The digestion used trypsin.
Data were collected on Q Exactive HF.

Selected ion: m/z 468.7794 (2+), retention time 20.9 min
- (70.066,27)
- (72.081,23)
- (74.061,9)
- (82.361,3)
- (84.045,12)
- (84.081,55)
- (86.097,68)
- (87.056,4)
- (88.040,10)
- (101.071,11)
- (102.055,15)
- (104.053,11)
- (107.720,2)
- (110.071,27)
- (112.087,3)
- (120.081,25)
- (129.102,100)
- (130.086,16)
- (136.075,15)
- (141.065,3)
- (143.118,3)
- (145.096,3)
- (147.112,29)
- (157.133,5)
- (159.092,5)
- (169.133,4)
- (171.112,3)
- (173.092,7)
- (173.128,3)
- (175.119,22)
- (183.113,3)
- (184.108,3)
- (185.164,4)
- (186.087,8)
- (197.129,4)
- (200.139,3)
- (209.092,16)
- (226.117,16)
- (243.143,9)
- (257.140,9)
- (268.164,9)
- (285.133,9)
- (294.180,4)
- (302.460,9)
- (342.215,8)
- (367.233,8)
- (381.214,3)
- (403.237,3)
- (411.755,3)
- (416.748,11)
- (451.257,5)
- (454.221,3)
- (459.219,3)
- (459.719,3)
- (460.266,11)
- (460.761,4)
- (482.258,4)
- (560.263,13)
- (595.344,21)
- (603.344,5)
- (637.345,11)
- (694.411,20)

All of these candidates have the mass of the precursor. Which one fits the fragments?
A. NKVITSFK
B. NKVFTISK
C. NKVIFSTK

A fits best. b and y ions matched: 9 for A, 6 for B and 7 for C.

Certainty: confident, 99%
Annotated peaks:
| m/z | ion |
|---|---|
| 72.081 | imm. V |
| 74.061 | imm. T |
| 84.081 | imm. K-NH3 |
| 86.097 | imm. L/I |
| 87.056 | a1 |
| 120.081 | imm. F |
| 129.102 | y1-H2O |
| 130.086 | y1-NH3 |
| 147.112 | y1 |
| 226.117 | b2-NH3 |
| 243.143 | b2 |
| 294.180 | y2 |
| 342.215 | b3 |
| 381.214 | y3 |
| 411.755 | y7(2+) |
| 460.266 | prec-NH3(2+) |
| 482.258 | y4 |
| 595.344 | y5 |
| 694.411 | y6 |